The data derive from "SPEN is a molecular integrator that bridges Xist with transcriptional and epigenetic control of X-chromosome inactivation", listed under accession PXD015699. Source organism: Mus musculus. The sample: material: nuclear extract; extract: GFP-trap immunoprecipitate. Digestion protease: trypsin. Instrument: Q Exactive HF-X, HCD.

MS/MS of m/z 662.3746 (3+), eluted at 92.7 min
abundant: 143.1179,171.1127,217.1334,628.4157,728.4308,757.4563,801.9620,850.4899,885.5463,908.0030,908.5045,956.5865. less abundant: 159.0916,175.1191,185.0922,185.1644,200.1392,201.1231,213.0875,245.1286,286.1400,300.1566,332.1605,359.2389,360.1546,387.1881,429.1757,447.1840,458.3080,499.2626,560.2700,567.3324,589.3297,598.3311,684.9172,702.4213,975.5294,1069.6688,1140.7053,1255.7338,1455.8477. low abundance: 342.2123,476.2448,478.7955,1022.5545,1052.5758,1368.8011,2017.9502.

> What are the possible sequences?
GIDPFSLDALAKEGIVALR
Confidence: 0.99
Could also be: none in contention

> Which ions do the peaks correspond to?
143.12 a2
850.49 y16 2+
728.43 y14 2+
171.11 b2
801.96 y15 2+
956.59 y9
757.46 y7
908.50 y17 2+ isotope
628.42 y6
217.13 int(PF-CO)
885.55 y8
908.00 y17 2+
175.12 y1
567.33 y16 3+
286.14 b3
684.92 y13 2+
213.09 int(DP)
1069.67 y10
185.09 int(DP-CO)
458.31 y4
1255.73 y12
200.14 int(AK)
201.12 int(SL)
245.13 int(PF)
1140.71 y11
332.16 int(PFS)
560.27 int(PFSLD)
360.15 int(DPF)
359.24 y3
300.16 int(LDA)
447.18 int(DPFS)
1455.85 y14
387.19 int(SLDA)
342.21 y3-NH3
478.80 y9 2+